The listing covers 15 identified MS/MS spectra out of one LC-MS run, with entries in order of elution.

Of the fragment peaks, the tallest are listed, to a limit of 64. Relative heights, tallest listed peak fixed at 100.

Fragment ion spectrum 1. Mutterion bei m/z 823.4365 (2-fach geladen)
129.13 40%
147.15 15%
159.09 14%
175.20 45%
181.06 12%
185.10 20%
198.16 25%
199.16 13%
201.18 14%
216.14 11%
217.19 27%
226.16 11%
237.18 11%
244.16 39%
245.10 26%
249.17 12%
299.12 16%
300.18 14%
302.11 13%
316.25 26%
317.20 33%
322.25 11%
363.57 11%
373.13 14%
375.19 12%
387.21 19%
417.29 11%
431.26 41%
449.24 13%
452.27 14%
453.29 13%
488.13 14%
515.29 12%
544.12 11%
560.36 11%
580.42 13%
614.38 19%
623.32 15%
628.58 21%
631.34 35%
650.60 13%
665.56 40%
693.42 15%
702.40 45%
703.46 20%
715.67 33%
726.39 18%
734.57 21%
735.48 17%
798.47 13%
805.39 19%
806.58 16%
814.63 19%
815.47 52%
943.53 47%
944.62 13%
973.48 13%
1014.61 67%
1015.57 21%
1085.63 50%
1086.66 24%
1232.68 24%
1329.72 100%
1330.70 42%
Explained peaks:
175.20 y1 +R
431.26 y4 +NAA
560.36 y5 +E
631.34 y6 +A
702.40 y7 +A
815.47 y8 +L
943.53 y9 +Q
1014.61 y10 +A
1085.63 y11 +A
1232.68 y12 +F
1329.72 y13 +P
216.14 b2 +KS
703.46 b7
798.47 y8-NH3
198.16 b2-H2O
614.38 b6-H2O
299.12 b3-H2O or y3-H2O
317.20 y3 or b3
665.56 y13++ or b13++
814.63 precursor-H2O++
1330.70 y13 13C
Possible sequences: {"KSTPFAAQLAAENAAR": "confident"}
Chemical formula: C71H116N22O23; Precursor neutral mass: 1644.858 Da; Stretches of unproven order: K1-S2, N13-A15

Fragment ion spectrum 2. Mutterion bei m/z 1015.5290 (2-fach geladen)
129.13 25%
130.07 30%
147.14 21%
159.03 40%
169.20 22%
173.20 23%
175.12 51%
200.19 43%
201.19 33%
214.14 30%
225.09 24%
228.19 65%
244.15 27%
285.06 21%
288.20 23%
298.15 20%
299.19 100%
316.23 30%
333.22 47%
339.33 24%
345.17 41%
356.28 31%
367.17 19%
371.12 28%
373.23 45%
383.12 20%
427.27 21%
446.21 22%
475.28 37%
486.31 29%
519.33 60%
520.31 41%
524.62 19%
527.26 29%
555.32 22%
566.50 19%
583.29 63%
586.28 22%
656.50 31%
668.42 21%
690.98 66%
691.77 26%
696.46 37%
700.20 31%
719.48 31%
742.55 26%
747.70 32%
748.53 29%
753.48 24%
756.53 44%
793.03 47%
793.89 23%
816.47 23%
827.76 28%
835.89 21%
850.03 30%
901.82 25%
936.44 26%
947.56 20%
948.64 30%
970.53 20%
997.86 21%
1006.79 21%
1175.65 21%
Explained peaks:
147.14 y1 +K
333.22 y2 +W
519.33 y3 +W
719.48 y5 +SI
970.53 y7 +NH
793.03 y13++
228.19 b2 +NL
299.19 b3 +A
446.21 b4 +F
583.29 b5 +H
696.46 b6 +L
753.48 b7 +G
947.56 b9 +GH
656.50 b12++ +INH
756.53 b14++ +SI
129.13 y1-H2O
130.07 y1-NH3
316.23 y2-NH3
200.19 a2
555.32 a5
668.42 a6
1006.79 precursor-H2O++
159.03 Imm-W
Possible sequences: {"NLAFHLGGHINHSIWWK": "confident"}
Chemical formula: C97H136N28O21; Precursor neutral mass: 2029.043 Da; Stretches of unproven order: N1-L2, G8-H9, N11-H12, S13-I14

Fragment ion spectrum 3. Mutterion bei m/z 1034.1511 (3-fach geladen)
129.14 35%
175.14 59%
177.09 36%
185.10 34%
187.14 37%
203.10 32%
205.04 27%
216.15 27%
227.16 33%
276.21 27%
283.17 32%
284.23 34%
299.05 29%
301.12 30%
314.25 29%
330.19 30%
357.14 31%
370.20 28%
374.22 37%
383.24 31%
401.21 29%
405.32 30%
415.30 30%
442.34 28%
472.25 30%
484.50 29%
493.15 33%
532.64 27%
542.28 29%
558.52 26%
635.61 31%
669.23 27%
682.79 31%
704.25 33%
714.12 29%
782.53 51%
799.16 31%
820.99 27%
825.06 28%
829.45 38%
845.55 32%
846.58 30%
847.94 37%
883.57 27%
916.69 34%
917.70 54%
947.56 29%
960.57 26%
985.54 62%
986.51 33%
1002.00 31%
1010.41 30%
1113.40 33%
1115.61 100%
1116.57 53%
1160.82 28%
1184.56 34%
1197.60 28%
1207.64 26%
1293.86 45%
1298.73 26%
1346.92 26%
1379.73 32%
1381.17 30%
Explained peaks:
175.14 y1 +R
276.21 y2 +T
405.32 y3 +E
203.10 y3++
542.28 y4 +H
714.12 y6 +TA
829.45 y7 +D
415.30 y7++
985.54 y9 +GV
1113.40 y10 +Q
1184.56 y11 +A
799.16 y15++
205.04 b2 +GF
187.14 b2-H2O
177.09 a2
986.51 y9 13C
Possible sequences: {"GFDGASC[Carbamidomethyl]GVNVAIGAQSPDIAQGVDTAHETR": "probable"}
Chemical formula: C128H202N40O48S; Precursor neutral mass: 3099.431 Da; Stretches of unproven order: G1-F2, D3-Q16, S17-I20, G23-V24, T26-A27

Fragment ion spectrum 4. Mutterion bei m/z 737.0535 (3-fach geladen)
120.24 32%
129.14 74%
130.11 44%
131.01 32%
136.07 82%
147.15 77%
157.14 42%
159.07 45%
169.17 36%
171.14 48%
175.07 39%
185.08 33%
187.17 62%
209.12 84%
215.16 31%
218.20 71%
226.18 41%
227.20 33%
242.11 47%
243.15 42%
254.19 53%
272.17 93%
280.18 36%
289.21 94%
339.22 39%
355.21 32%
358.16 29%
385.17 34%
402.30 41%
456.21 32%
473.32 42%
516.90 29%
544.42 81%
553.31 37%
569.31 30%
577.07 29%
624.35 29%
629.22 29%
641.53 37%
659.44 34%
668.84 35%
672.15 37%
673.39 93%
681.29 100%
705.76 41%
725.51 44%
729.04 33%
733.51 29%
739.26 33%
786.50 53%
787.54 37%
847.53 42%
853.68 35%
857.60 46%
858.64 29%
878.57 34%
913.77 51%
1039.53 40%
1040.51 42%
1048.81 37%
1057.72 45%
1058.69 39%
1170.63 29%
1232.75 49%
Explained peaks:
147.15 y1 +K
218.20 y2 +A
289.21 y3 +A
402.30 y4 +I
473.32 y5 +A
544.42 y6 +A
673.39 y7 +E
786.50 y8 +I
857.60 y9 +A
705.76 y15++
1048.81 y22++
171.14 b2 +LG
272.17 b3 +T
641.53 b13++
129.14 y1-H2O
254.19 b3-H2O
858.64 y9 13C
Possible sequences: {"LGTLTNAEHADASAAIEAAIAAK": "confident"}
Chemical formula: C94H157N27O34; Precursor neutral mass: 2208.139 Da; Stretches of unproven order: L4-E8, H9-S13

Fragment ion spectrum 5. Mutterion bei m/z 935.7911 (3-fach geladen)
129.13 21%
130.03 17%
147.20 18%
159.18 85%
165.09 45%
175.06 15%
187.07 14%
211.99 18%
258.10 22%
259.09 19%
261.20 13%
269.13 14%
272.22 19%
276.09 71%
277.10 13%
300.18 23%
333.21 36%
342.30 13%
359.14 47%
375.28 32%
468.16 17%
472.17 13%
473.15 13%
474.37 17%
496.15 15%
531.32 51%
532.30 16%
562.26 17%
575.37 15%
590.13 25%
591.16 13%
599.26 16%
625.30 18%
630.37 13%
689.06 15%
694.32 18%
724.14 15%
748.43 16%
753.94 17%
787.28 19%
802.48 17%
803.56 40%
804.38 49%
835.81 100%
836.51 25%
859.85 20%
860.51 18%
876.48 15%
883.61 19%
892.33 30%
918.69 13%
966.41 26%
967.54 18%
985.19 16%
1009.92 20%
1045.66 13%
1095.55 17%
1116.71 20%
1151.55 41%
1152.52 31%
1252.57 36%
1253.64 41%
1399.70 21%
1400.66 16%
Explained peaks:
147.20 y1 +K
375.28 y3 +VE
474.37 y4 +V
575.37 y5 +T
804.38 y7 +TQ
1045.66 y10 +GIA
1116.71 y11 +A
1253.64 y12 +H
835.81 y16++
892.33 y17++ +L
985.19 y18++ +W
333.21 b3 +M[Oxidation]QG
496.15 b4 +Y
625.30 b5 +E
724.14 b6 +V
966.41 b17++
129.13 y1-H2O
836.51 b14-H2O++
468.16 a4
258.10 b2-H2O or y2-H2O
276.09 y2 or b2
787.28 y15++ or y7-NH3
159.18 Imm-W
Possible sequences: {"M[Oxidation]QGYEVLWLPGM[Oxidation]DHAGIATQTVVEK": "confident"}
Chemical formula: C124H193N31O39S2; Precursor neutral mass: 2804.351 Da; Stretches of unproven order: M1-G3, P10-D13, G16-I17, T19-Q20, V23-E24

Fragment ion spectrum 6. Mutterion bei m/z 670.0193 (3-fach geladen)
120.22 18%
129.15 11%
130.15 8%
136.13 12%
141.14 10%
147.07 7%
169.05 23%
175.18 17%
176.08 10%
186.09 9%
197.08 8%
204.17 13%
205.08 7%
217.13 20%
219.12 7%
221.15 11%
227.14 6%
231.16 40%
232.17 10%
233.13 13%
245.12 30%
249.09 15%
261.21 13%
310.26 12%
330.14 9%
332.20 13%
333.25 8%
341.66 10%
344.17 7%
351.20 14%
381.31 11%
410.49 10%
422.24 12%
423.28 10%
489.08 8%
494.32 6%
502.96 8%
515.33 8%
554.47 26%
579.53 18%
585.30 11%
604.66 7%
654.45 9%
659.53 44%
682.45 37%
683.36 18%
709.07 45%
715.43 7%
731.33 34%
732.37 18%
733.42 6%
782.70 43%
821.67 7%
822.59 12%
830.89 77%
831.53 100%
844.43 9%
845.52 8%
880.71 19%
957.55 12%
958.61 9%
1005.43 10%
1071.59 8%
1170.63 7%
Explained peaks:
175.18 y1 +R
351.20 y6++
344.17 y9+++ +TNL
579.53 y11++ +GA
659.53 y12++ +C[Carbamidomethyl]
709.07 y13++ +V
782.70 y14++ +F
830.89 y15++ +P
554.47 y15+++
880.71 y16++ +V
249.09 b2 +FT
654.45 b12++
231.16 b2-H2O
330.14 b3-H2O
221.15 a2
515.33 y4 or y9++
120.22 Imm-F
Possible sequences: {"FTVPFVC[Carbamidomethyl]GATNLGEALRR": "confident"}
Chemical formula: C89H142N26O25S; Precursor neutral mass: 2007.036 Da; Stretches of unproven order: F1-T2, G8-A9, T10-L12, G13-R17

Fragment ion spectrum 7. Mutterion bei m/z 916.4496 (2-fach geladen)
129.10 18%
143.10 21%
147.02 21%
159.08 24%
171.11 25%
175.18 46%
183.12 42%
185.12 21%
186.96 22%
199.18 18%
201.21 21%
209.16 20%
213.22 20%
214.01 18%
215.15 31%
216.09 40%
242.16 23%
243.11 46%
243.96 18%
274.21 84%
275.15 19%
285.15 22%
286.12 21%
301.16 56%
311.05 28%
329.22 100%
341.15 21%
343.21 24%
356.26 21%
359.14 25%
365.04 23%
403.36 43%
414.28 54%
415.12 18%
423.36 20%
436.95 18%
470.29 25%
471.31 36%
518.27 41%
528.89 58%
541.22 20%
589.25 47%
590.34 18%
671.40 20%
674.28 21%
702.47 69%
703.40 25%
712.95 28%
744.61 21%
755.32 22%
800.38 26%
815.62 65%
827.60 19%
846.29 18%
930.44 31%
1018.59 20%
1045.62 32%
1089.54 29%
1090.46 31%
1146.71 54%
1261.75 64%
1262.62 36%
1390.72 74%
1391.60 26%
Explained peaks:
175.18 y1 +R
403.36 y3 +VE
518.27 y4 +D
589.25 y5 +A
702.47 y6 +L
815.62 y7 +L
930.44 y8 +D
1045.62 y9 +D
1146.71 y10 +T
1261.75 y11 +D
1390.72 y12 +E
201.21 b2 +IS
329.22 b4 +AG
183.12 b2-H2O
590.34 y5 13C
703.40 y6 13C
1262.62 y11 13C
1391.60 y12 13C
Possible sequences: {"ISAGIEDTDDLLADVER": "confident"}
Chemical formula: C76H126N20O32; Precursor neutral mass: 1830.885 Da; Stretches of unproven order: I1-S2, A3-G4, V15-E16

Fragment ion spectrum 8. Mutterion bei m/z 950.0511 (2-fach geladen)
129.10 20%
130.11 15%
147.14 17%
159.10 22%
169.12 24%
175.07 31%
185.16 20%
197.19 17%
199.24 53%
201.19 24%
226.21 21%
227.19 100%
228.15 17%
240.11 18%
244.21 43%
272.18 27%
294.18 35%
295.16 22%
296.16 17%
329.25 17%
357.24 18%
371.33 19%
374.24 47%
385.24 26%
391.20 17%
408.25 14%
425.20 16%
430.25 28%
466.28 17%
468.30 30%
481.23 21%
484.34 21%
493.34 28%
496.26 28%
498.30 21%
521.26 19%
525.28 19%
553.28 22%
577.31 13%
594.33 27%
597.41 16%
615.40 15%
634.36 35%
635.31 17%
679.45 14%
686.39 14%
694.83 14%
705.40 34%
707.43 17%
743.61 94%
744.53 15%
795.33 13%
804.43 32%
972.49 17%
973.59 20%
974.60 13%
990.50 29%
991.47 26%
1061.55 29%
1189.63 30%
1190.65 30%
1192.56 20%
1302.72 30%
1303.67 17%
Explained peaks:
147.14 y1 +K
468.30 y4 +HIA
615.40 y5 +F
686.39 y6 +A
973.59 y9 +SSI
1189.63 y11 +TD
1302.72 y12 +I
227.19 b2 +IL
484.34 b5 +VTG
597.41 b6 +I
129.10 y1-H2O
201.19 y2-NH3
466.28 b5-H2O
199.24 a2
974.60 y9 13C
1303.67 y12 13C
Possible sequences: {"ILVTGIITDSSIAFHIAK": "confident"}
Chemical formula: C88H147N21O25; Precursor neutral mass: 1898.088 Da; Stretches of unproven order: V3-G5, T8-D9, S10-I12, H15-A17

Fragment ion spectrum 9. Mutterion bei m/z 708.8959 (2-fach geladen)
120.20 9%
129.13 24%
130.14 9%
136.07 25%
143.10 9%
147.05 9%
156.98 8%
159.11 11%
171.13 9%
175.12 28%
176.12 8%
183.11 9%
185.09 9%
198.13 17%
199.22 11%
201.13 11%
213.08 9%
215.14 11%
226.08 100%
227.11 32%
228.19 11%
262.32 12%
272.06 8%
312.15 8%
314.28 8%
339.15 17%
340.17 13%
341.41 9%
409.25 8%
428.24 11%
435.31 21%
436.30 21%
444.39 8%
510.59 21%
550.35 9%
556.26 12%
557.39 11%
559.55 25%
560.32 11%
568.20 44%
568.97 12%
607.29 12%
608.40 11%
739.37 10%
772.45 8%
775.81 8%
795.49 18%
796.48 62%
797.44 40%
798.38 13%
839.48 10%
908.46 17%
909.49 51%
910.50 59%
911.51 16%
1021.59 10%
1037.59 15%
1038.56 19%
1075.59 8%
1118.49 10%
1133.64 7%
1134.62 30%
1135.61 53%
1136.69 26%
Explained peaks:
175.12 y1 +R
435.31 y3 +LF
550.35 y4 +D
607.29 y5 +G
795.49 y7 +ST
908.46 y8 +I
1133.64 y10 +PQ
171.13 b2 +LG
143.10 a2
120.20 Imm-F
Possible sequences: {"LGIPQISTGDLFR": "probable"}
Chemical formula: C64H105N17O19; Precursor neutral mass: 1415.777 Da; Stretches of unproven order: L1-G2, P4-Q5, S7-T8, L11-F12

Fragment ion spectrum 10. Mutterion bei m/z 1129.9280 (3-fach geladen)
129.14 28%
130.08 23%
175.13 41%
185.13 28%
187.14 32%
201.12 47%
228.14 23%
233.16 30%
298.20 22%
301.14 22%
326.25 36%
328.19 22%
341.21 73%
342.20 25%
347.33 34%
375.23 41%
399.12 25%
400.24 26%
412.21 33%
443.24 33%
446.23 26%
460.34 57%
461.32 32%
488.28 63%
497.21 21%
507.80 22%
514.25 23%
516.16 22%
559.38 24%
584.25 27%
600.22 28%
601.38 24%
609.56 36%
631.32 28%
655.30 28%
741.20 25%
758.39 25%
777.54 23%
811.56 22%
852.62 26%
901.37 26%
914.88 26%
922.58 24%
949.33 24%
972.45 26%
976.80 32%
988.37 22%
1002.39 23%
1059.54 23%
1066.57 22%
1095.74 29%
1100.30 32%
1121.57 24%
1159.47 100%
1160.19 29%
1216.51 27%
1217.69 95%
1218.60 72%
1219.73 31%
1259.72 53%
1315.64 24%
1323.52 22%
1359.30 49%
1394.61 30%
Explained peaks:
175.13 y1 +R
584.25 y4 +YFV
655.30 y5 +A
328.19 y5++
1217.69 y10
609.56 y10++
1059.54 y19++
1159.47 y22++ +GAA
1323.52 y25++ +QSL
1394.61 y27++ +AA
375.23 b4
488.28 b5 +L
914.88 b20++
972.45 b21++ +D
1121.57 y21-H2O++
233.16 a2
1218.60 y10 13C
Possible sequences: {"LFGGLIAAQSLGAAGATVDDDKVPQSLHAYFVR": "probable"}
Chemical formula: C153H239N41O46; Precursor neutral mass: 3386.762 Da; Stretches of unproven order: L1-G4, Q9-L11, G12-A14, G15-D20, K22-V23, P24-H28, Y30-V32

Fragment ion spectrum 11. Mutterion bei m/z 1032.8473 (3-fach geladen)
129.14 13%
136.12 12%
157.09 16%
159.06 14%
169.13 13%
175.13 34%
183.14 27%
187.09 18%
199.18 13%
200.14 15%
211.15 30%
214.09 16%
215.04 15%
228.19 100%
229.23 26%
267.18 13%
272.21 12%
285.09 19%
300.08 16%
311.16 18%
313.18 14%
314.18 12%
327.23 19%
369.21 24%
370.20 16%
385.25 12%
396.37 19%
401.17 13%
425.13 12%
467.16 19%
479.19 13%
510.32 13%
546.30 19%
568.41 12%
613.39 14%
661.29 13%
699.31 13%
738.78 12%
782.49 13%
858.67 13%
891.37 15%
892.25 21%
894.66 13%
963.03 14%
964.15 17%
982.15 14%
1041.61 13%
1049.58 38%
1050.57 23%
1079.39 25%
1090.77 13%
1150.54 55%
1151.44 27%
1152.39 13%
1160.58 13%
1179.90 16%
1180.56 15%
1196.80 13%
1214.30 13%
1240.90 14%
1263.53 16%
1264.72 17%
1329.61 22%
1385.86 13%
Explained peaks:
175.13 y1 +R
546.30 y4 +ELE
661.29 y5 +D
891.37 y7 +MV
1049.58 y9 +GT
1150.54 y10 +T
1263.53 y11 +I
1179.90 y23++
1385.86 y28++
228.19 b2 +LN
327.23 b3 +V
568.41 b12++
157.09 y1-H2O
211.15 b2-NH3
200.14 a2
782.49 a9
1050.57 y9 13C
1151.44 y10 13C
Possible sequences: {"LNVNGGAIAMGHPLGATGAMITGTMVDELER": "probable"}
Chemical formula: C130H218N38O43S3; Precursor neutral mass: 3095.520 Da; Stretches of unproven order: L1-N2, N4-I8, A9-H12, P13-M20, G23-T24, M25-V26, E28-E30

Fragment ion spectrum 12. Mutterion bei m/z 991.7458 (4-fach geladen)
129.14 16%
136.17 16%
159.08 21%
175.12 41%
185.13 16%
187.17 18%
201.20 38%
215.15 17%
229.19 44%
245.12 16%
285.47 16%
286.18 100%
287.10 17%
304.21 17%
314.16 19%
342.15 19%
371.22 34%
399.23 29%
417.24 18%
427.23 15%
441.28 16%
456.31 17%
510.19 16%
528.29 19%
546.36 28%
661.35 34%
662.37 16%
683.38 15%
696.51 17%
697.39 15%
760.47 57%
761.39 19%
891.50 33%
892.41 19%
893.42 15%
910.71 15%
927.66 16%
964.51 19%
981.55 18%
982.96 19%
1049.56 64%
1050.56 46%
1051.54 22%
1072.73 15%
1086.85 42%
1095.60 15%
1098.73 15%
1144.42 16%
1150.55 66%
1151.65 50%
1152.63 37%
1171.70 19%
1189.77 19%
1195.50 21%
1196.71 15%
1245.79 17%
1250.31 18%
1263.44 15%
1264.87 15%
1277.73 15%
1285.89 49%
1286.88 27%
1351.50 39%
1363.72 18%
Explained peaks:
175.12 y1 +R
304.21 y2 +E
417.24 y3 +L
546.36 y4 +E
661.35 y5 +D
760.47 y6 +V
891.50 y7 +M
1049.56 y9 +GT
1150.55 y10 +T
1144.42 y22++
229.19 b2 +DL
286.18 b3 +G
399.23 b4 +I
1095.60 b10
683.38 b13++ +VNG
1250.31 b26++
1285.89 b27++ +A
1351.50 b28++ +M
528.29 y4-H2O
964.51 b9-NH3
201.20 a2
981.55 b9 or y19++
662.37 y5 13C
761.39 y6 13C
892.41 y7 13C
1151.65 y10 13C
Possible sequences: {"DLGIPDEKLNVNGGAIAMGHPLGATGAMITGTMVDELER": "confident"}
Chemical formula: C168H279N47O57S3; Precursor neutral mass: 3962.954 Da; Stretches of unproven order: D1-L2, P5-N10, V11-G13, G14-A17, M18-G26, G31-T32

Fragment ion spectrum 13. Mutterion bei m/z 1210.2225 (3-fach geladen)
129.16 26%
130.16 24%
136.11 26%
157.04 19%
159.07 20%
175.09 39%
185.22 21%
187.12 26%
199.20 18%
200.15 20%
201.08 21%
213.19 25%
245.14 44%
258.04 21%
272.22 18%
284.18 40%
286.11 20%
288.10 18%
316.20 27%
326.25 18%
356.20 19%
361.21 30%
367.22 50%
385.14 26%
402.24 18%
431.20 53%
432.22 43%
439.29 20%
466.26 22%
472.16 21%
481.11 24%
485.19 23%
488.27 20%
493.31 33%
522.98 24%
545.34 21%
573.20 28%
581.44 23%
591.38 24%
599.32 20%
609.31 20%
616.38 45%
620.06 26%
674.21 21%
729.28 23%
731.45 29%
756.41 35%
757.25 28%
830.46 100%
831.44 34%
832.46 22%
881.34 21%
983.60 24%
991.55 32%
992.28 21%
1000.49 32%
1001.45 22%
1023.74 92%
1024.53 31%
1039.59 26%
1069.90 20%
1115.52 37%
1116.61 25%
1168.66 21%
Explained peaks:
175.09 y1 +R
361.21 y3 +GE
432.22 y4 +A
545.34 y5 +L
616.38 y6 +A
731.45 y7 +D
830.46 y8 +V
1000.49 y10 +AV
1115.52 y11 +D
1023.74 y21++
187.12 b2 +EG
609.31 b6
756.41 b7 +F
1039.59 b10 +PDA
1168.66 b11 +E
599.32 y6-NH3
591.38 b6-H2O
159.07 a2
286.11 b3 or y2-H2O
831.44 y8 13C
1001.45 y10 13C
1116.61 y11 13C
Possible sequences: {"EGVHSVFPDAEC[Carbamidomethyl]VGVPM[Oxidation]ADGGEGTVDAVVDALAGER": "probable"}
Chemical formula: C152H238N42O57S2; Precursor neutral mass: 3627.646 Da; Stretches of unproven order: E1-G2, V3-V6, P8-A10, C12-V15, P16-V25, A27-V28, G34-E35

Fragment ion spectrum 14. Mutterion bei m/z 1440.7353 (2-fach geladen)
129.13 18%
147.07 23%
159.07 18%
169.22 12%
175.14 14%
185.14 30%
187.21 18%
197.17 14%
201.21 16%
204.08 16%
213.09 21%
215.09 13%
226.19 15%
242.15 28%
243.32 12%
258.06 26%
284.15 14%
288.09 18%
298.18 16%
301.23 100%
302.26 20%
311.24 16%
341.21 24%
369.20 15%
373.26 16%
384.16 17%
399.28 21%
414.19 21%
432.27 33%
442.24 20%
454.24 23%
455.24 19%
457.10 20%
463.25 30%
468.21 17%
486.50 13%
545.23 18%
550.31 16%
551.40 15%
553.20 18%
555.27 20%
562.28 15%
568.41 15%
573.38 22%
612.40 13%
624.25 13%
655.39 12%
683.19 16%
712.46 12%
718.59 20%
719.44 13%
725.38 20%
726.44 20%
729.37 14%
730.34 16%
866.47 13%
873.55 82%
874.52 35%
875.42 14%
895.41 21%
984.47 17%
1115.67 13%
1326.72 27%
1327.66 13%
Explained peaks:
147.07 y1 +K
204.08 y2 +G
301.23 y3 +P
432.27 y4 +M
545.23 y5 +I
719.44 y7 +SS
873.55 y9 +PG
1326.72 y13
729.37 b7
129.13 y1-H2O
414.19 y4-H2O
984.47 y10-NH3
874.52 y9 13C
1327.66 y13 13C
Possible sequences: {"WMGSGPLTGLAEIQLPDLQPGSSIMPGK": "probable"}
Chemical formula: C128H206N32O39S2; Precursor neutral mass: 2879.456 Da; Stretches of unproven order: W1-L7, T8-L15, P16-Q19, P20-G21

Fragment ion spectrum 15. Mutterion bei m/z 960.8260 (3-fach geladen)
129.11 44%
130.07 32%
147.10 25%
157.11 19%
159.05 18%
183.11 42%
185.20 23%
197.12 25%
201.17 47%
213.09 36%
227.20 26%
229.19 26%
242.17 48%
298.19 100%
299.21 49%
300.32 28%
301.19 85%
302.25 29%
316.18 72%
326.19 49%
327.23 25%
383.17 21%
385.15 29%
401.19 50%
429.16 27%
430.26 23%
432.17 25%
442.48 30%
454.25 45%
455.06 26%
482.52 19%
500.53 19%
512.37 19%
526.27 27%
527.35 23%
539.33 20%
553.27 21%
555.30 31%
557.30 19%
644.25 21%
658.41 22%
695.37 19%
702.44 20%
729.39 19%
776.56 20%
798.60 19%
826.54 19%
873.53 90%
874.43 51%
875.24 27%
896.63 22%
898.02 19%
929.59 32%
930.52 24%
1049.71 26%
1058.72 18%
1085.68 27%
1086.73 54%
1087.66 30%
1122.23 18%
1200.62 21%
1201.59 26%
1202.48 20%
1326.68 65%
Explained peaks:
147.10 y1 +K
301.19 y3 +PG
432.17 y4 +M
776.56 y8
873.53 y9 +P
1326.68 y13
729.39 b7
1200.62 b12
826.54 b16++
129.11 y1-H2O
702.44 y7-NH3
896.63 y17-H2O++
159.05 Imm-W
874.43 y9 13C
Possible sequences: {"WMGSGPLTGLAEIQLPDLQPGSSIMPGK": "probable"}
Chemical formula: C128H206N32O39S2; Precursor neutral mass: 2879.456 Da; Stretches of unproven order: W1-L7, T8-E12, I13-L15, D17-Q19, G21-I24, P26-G27

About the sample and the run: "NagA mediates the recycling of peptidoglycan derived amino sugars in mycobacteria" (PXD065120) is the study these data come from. The sample comes from Mycolicibacterium smegmatis. Experimental condition: material: whole cells; medium: Middlebrook 7H9; time: mid-exponential phase (OD600 0.8); genotype: wild type. For digestion, trypsin was used. For these measurements the instrument was Orbitrap Fusion. Fragment m/z values are accurate only to about 0.5.